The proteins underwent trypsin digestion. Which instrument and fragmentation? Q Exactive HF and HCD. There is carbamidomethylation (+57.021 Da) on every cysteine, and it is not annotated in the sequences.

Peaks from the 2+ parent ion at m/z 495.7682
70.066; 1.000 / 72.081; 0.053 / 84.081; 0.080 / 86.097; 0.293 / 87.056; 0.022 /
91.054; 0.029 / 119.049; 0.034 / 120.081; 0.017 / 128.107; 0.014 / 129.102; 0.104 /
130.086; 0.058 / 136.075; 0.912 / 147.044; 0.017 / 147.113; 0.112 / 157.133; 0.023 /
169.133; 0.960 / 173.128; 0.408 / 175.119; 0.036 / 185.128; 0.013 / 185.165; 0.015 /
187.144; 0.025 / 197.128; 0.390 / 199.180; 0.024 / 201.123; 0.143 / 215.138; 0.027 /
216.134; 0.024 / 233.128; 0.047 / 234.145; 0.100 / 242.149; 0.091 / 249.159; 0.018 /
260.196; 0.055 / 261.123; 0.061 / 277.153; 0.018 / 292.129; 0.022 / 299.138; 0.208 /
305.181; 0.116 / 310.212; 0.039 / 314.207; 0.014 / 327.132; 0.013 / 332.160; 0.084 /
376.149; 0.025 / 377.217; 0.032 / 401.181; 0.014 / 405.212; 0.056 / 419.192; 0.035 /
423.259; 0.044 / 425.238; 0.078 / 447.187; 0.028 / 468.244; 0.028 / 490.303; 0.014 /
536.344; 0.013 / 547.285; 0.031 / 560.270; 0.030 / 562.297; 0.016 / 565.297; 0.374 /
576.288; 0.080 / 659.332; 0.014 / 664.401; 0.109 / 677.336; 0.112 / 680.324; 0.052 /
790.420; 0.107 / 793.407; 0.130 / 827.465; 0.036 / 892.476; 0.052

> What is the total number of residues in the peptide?
A total of 8 residues.

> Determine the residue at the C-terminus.
K, that is, lysine.

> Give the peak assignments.
imm(Y)	136.075
imm(L/I)	86.097
a2	299.138
y1	147.113
y6	664.401
y1-H2O	129.102
int(GAL)	242.149
imm(K-NH3)	84.081
y1-NH3	130.086
int(YGAL)	405.212
y2	260.196
y3	423.259
y7	827.465
int(YGA)	292.129
b2	327.132
y4	536.344

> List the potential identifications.
- YYGALYLK: 99%

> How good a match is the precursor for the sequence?
The expected m/z is 495.7684, making the error -0.4 ppm.